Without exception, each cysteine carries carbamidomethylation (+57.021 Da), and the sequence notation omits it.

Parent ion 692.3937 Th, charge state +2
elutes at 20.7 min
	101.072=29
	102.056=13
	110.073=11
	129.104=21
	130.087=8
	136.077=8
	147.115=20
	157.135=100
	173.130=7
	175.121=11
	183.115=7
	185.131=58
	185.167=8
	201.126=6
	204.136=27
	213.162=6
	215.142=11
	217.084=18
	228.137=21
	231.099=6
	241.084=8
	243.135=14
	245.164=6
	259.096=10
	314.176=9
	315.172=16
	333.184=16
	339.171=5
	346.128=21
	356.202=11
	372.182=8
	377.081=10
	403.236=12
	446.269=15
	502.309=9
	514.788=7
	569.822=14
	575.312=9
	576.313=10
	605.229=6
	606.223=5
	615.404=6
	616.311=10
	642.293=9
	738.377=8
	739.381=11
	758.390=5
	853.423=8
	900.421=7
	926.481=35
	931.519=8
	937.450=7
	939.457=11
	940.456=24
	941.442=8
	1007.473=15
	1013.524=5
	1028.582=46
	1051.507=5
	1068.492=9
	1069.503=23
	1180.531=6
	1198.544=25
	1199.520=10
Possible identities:
#1 LNQPSTQIVANAK - 90%
Modified residues: none; Chemical formula: C59H102N18O20; Mass error: +15.2 ppm; Intensity explained: 25%; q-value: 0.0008; Precursor neutral mass: 1382.773 Da; Peptide ends: one end was not made by the enzyme
Assigned peaks: y10+ (1028.582); imm. Q (101.072); y1-H2O+ (129.104); b2+ (228.137); y1+ (147.115); y3-NH3+ (315.172); y11-H2O++ (569.822); y4+ (403.236); b3+ (356.202); y5+ (502.309); y9+ (931.519); y1-NH3+ (130.087); y10++ (514.788); y2-NH3+ (201.126); b3-NH3+ (339.171)

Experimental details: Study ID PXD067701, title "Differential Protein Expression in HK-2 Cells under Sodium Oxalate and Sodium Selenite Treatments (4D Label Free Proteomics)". Species sampled: Homo sapiens. The digesting enzyme was trypsin. Measured on Q Exactive (HCD).